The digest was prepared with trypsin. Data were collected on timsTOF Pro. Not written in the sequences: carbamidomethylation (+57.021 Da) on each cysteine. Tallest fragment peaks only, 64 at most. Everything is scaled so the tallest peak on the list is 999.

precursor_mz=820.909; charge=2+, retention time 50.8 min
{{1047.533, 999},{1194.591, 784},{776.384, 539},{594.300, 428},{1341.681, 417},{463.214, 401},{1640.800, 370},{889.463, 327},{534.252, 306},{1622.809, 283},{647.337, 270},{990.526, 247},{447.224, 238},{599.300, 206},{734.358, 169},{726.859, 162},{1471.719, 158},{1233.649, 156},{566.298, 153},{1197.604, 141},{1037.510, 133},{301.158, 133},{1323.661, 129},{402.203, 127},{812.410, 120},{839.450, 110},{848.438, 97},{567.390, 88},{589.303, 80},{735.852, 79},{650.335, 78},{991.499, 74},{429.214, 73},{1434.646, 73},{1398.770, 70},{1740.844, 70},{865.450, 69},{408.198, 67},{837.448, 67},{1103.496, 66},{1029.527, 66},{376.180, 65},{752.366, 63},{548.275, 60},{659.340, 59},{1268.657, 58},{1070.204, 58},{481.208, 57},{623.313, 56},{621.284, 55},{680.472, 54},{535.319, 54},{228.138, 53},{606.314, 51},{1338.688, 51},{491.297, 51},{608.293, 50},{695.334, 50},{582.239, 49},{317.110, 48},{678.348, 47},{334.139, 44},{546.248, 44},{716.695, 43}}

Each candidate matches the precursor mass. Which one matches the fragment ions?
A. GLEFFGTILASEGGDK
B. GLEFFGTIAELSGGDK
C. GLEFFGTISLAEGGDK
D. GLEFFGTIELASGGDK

Answer D: GLEFFGTIELASGGDK.

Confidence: firm
Peak assignments: internal-SGGD = 317.110 | y(4) = 376.180 | b(4)-H2O = 429.214 | b(4) = 447.224 | y(5) = 463.214 | internal-EFFG = 481.208 | y(6) = 534.252 | a(5) = 566.298 | b(5) = 594.300 | y(7) = 647.337 | y(14)-H2O++ = 726.859 | b(7)-H2O = 734.358 | y(14)++ = 735.852 | b(7) = 752.366 | y(8) = 776.384 | precursor-NH3++ = 812.410 | a(8) = 837.448 | b(8) = 865.450 | y(9) = 889.463 | y(10) = 990.526 | y(11)-H2O = 1029.527 | y(11) = 1047.533 | y(12) = 1194.591 | y(13)-H2O = 1323.661 | y(13) = 1341.681